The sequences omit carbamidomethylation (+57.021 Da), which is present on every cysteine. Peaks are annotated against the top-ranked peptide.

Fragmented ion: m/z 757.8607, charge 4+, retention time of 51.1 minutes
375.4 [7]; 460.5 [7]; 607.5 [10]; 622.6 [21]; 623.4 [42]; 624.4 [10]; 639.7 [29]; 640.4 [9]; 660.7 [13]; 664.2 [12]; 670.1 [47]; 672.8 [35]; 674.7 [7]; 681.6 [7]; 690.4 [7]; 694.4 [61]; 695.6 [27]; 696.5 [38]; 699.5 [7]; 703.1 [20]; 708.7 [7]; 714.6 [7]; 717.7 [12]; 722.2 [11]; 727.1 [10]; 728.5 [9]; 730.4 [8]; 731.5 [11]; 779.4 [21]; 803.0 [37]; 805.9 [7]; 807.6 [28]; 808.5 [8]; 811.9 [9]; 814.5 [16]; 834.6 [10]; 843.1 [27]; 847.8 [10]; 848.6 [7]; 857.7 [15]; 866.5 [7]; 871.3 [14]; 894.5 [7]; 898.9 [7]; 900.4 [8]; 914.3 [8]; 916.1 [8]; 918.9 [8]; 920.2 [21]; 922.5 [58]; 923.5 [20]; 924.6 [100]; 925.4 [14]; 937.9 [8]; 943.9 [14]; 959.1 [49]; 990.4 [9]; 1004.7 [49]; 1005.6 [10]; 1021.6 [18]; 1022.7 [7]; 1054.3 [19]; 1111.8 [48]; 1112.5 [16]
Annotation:
y4	460.5
y5	623.4
y6	694.4
y7	807.6
y8	922.5
y9	1021.6
y11^2	672.8
b13^2	814.5
b14^2	843.1
b15^2	924.6
b16^2	1004.7
b16^3	670.1
b17^2	1054.3
b18^2	1111.8
b20^3	803.0
b22^3	900.4
y5 13C	624.4
y7 13C	808.5
y8 13C	923.5
y9 13C	1022.7
Candidate peptides:
1. KNHEQLEGNERYEGYCVDLAYEIAK [0.99]
Formula: C131H198N36O45S
Calculated monoisotopic mass: 3027.4032 Da
Error: +3.4 ppm
From protein: Glutamate receptor 3 (Gria3, P19492)
Residues: 434-458

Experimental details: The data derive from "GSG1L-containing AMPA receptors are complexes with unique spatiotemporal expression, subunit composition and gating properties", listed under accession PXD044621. This sample is of Rattus norvegicus origin. The study characterises AMPA receptor complexes containing the auxiliary subunit GSG1L in rat brain. GSG1L-containing complexes were affinity purified from solubilized brain membranes of wild-type rats with three anti-GSG1L antibodies, with GSG1L knockout brain as negative control, and co-purified proteins were quantified by LC-MS/MS. Experimental condition: material: brain membranes; extract: affinity purified protein complexes, in-gel tryptic digest. Digestion protease: trypsin. The spectra were recorded on LTQ Orbitrap Elite. Fragments were measured at unit resolution, so match them within 0.5 m/z.